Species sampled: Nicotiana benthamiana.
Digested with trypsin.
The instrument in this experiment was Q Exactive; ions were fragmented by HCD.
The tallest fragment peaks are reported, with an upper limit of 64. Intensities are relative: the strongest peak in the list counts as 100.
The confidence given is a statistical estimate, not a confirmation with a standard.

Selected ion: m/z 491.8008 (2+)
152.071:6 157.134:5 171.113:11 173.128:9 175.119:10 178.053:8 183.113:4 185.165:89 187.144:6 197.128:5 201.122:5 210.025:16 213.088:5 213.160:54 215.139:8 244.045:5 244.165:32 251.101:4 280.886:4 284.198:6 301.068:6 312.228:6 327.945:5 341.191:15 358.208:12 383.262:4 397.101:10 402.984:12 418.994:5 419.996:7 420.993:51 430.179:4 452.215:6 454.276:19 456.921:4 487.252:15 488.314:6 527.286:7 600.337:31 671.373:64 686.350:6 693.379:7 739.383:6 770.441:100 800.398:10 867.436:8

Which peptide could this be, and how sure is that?
VIVAIENPK (very strong, 99%)

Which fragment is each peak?
171.11 [int VA], 185.17 [a2], 213.16 [b2], 244.17 [y2], 284.20 [int IVA], 312.23 [b3], 358.21 [y3], 383.26 [b4], 487.25 [y4], 600.34 [y5], 671.37 [y6], 770.44 [y7]